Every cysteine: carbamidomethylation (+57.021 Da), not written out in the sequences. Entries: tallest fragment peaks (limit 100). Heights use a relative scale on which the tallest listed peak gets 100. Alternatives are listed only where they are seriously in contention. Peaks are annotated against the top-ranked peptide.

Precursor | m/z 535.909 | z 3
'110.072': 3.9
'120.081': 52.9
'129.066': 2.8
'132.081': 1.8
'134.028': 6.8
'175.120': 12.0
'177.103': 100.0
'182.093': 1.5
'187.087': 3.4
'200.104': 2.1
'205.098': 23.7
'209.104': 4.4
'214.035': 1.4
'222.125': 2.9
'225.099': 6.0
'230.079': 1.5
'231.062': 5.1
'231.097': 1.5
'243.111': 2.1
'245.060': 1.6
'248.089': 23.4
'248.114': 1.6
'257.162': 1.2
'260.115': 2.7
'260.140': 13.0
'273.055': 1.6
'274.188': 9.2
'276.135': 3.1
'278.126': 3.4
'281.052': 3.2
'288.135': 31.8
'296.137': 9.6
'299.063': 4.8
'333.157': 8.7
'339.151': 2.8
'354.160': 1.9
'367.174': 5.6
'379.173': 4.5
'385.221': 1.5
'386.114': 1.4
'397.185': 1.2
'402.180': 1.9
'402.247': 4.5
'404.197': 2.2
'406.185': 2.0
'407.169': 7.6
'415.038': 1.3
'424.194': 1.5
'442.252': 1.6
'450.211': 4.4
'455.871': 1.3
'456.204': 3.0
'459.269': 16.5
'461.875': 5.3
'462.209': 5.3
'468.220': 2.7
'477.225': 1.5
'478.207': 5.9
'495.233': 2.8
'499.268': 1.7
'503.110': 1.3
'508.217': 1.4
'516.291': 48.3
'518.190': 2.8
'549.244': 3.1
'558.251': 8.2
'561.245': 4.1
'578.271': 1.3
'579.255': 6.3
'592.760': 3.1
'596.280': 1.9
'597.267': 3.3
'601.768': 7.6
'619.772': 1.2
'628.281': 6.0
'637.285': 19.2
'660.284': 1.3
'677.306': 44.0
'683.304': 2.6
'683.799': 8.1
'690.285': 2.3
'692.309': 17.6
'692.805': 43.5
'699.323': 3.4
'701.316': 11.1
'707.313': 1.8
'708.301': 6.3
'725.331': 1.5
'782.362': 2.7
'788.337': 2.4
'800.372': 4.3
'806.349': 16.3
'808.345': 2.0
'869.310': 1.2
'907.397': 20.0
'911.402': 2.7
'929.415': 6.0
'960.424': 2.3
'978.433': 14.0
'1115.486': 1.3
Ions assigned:
m/z 110.07: immonium H
m/z 120.08: immonium F
m/z 175.12: y1
m/z 177.10: a2
m/z 187.09: b2-H2O
m/z 200.10: int. QA
m/z 205.10: b2
m/z 209.10: int. HA
m/z 225.10: int. SH
m/z 231.10: int. TE
m/z 257.16: y2-NH3
m/z 274.19: y2
m/z 276.14: int. FQ
m/z 278.13: int. ASH-H2O
m/z 296.14: int. ASH
m/z 333.16: b3
m/z 367.17: int. ASHA
m/z 385.22: y3-H2O
m/z 397.19: int. SHAT
m/z 404.20: b4
m/z 424.19: int. QASH
m/z 456.20: b9-H2O++
m/z 549.24: y10-H2O++
m/z 558.25: y10++
m/z 592.76: y11-H2O++
m/z 601.77: y11++
m/z 628.28: b6
m/z 637.29: y12++
m/z 660.28: y6-NH3
m/z 677.31: y6
m/z 692.31: y13-H2O++
m/z 692.81: y13-NH3++
m/z 699.32: b7
m/z 701.32: y13++
m/z 782.36: b8-H2O
m/z 788.34: y7-H2O
m/z 800.37: b8
m/z 806.35: y7
m/z 907.40: y8
m/z 911.40: b9-H2O
m/z 929.42: b9
m/z 960.42: y9-H2O
m/z 978.43: y9
m/z 1115.49: y10
Top candidate: GFQASHATECGGQ[Deamidated]VR, probability 0.99
Mods: deamidation on Q13
Explained intensity: 64%
Backbone bonds with an ion: 10 of 14
From protein: Bone morphogenetic protein 1 (BMP1, P13497)
Protein positions: 851-865
Protein's organism: Homo sapiens
Observed mass: 1604.705 Da
Order not fixed by the main ion series: G1-F2, C10-Q13

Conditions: This sample is of Homo sapiens origin. Enzyme: trypsin. The experiment used HCD for fragmentation.